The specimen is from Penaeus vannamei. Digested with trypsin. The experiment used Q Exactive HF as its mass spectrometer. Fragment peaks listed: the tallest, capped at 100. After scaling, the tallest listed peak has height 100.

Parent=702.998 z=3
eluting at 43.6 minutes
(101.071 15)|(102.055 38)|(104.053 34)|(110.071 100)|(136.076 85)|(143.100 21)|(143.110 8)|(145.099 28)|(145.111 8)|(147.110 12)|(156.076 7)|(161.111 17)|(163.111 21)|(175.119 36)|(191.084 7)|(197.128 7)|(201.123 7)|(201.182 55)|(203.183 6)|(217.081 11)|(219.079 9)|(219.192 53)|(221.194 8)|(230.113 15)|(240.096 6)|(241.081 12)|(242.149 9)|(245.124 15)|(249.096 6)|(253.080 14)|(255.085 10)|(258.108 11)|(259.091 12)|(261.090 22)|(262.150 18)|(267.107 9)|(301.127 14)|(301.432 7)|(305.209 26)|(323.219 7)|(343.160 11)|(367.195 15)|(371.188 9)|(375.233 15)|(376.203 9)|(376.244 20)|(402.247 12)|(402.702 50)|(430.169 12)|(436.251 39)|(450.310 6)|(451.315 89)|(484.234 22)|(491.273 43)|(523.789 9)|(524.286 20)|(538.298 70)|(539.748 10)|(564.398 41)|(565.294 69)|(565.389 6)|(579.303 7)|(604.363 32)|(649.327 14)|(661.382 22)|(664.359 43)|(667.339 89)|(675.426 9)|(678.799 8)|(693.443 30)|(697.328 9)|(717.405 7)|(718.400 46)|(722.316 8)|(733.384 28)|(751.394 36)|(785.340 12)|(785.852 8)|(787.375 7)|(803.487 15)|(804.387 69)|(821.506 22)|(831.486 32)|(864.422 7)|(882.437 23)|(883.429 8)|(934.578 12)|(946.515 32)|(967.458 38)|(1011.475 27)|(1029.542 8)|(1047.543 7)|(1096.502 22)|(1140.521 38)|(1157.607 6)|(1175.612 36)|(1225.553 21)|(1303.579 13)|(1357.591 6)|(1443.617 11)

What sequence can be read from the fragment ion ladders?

The precursor, m/z 702.998 with charge state 3+, has neutral mass 2105.972 Da.

Starting from water plus a proton (19.018), the y series reads from the C-terminus:
y1 175.119: +156.101 = R
y2 262.150: +87.031 = S
y3 375.233: +113.083 = L/I
y4 538.298: +163.065 = Y
y5 667.339: +129.041 = E
y6 804.387: +137.048 = H
y7 967.458: +163.071 = Y
y8 1096.502: +129.044 = E
y9 1225.553: +129.051 = E
y11 1443.617: +218.064 = possibly A + M(+15.99), or M + S
Delta mass, final y ion to intact peptide (MH+): 663.36 = a stretch that the mass alone does not identify

Reading the b ions from the N-terminus, with a proton (1.007) as the start:
b1 436.251: +435.244 = M with the terminal +304.21
b2 565.294: +129.043 = E
b3 664.359: +99.065 = V
b4 751.394: +87.035 = S
b5 882.437: +131.043 = M
b6 1011.475: +129.038 = E
b7 1140.521: +129.046 = E
b8 1303.579: +163.058 = Y

Answer: the peptide is (+304.21)-MEVSMEEYHEYISR, with calculated mass 2105.970 Da. The mass differences alone cannot distinguish L from I.

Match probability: 0.99
Peak assignments:
E immonium	102.06
M immonium	104.05
H immonium	110.07
Y immonium	136.08
y1	175.12
SM-CO internal	191.08
IS internal	201.12
SM internal	219.08
EE-H2O internal	241.08
y2-NH3	245.12
HE-H2O internal	249.10
EE internal	259.09
ME internal	261.09
y2	262.15
HE internal	267.11
YH internal	301.13
tag ion	305.21
y3	375.23
y6²⁺	402.70
EYH internal	430.17
b1	436.25
y7²⁺	484.23
y4	538.30
y8-H2O²⁺	539.75
b2	565.29
y5-H2O	649.33
b3	664.36
y5	667.34
y10²⁺	678.80
parent-NH3³⁺	697.33
y11²⁺	722.32
b4-H2O	733.38
b4	751.39
b10²⁺	785.34
y6-NH3	787.38
y6	804.39
b5-H2O	864.42
b5	882.44
y7	967.46
b6	1011.48
y8	1096.50
b7	1140.52
y9	1225.55
b8	1303.58
y11	1443.62